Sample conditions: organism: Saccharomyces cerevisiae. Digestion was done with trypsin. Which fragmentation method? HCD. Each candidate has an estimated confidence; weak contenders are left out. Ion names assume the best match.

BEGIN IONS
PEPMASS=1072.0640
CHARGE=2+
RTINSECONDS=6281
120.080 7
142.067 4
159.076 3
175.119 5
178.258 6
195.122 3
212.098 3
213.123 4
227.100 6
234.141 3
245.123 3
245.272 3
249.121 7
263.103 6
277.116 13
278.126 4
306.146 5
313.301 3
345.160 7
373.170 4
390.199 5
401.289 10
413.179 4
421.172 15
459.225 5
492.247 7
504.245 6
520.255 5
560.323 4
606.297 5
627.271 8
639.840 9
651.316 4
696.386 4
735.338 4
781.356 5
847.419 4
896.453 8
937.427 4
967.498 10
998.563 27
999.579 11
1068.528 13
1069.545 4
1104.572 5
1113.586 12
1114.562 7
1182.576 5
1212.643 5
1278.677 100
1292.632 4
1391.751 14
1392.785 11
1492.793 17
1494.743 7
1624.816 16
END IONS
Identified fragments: 1278.677 [y11]; 1492.793 [y13]; 1391.751 [y12]; 1068.528 [y9]; 277.116 [b2]; 967.498 [y8]; 401.289 [y3]; 639.840 [y11++]; 896.453 [y7]; 249.121 [a2]; 120.080 [F immonium]; 504.245 [b4]; 175.119 [y1]; 390.199 [b3]; 696.386 [y12++]; 651.316 [b5]; 735.338 [b6-NH3]; 847.419 [b7-H2O]
Candidate: FELNFTLPITAHENDLIR
Est. probability: 99%
PTMs: none; Bond coverage: 11 of 17; Precursor neutral mass: 2142.113 Da; Order not fixed by the main ion series: F1-E2, P8-I9, H12-D15